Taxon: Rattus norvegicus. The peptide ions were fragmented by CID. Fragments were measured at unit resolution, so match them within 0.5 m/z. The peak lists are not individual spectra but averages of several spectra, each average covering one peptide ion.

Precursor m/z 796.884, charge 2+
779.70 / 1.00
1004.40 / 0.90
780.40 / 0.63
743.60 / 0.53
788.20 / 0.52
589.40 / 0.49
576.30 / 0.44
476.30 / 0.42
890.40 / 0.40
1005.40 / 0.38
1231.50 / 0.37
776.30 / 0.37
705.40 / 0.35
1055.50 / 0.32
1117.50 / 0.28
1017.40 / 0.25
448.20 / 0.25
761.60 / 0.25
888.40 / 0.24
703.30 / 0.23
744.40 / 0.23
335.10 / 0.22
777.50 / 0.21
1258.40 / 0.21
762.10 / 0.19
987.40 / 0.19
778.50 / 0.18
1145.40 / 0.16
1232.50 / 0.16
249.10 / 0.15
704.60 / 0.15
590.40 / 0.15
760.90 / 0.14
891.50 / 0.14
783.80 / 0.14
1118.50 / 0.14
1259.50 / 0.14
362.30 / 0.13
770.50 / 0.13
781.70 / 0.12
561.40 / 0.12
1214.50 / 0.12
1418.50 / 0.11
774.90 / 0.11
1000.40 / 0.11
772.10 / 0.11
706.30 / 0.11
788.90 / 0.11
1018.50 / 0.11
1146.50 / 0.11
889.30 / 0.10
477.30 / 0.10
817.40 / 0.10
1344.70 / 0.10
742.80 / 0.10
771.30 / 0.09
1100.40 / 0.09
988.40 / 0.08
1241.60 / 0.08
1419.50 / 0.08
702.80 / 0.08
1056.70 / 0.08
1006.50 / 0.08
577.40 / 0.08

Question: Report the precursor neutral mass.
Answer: Result 1591.753 Da; calc: (m/z − 1.00728) × 2.

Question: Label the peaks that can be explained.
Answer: 335.10 is y2, 448.20 is y3, 576.30 is y4, 705.40 is y5, 776.30 is y6, 890.40 is y7, 1004.40 is y8, 1117.50 is y9, 1231.50 is y10, 1344.70 is y11, 249.10 is b2, 476.30 is b4, 589.40 is b5, 703.30 is b6, 817.40 is b7, 888.40 is b8, 1017.40 is b9, 1145.40 is b10, 1418.50 is b12, 987.40 is y8-NH3, 1214.50 is y10-NH3, 1000.40 is b9-NH3, 1241.60 is b11-NH3, 788.20 is prec-H2O++, 477.30 is b4 isotope, 577.40 is y4 isotope, 590.40 is b5 isotope, 706.30 is y5 isotope, 889.30 is b8 isotope, 891.50 is y7 isotope, 988.40 is y8-NH3 isotope, 1005.40 is y8 isotope, 1018.50 is b9 isotope, 1118.50 is y9 isotope, 1146.50 is b10 isotope, 1232.50 is y10 isotope, 1419.50 is b12 isotope

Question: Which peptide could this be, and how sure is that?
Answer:
* Q[Gln->pyro-Glu]HLNLNNAEQLC[Carbamidomethyl]R: 99%

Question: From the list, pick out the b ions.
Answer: b2, b4, b5, b6, b7, b8, b9, b10 and b12.

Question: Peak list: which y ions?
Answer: y2, y3, y4, y5, y6, y7, y8, y9, y10 and y11.

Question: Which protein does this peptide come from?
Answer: Phosphatidylserine lipase ABHD16A (Abhd16a, Q6MG55), residues 405 to 417.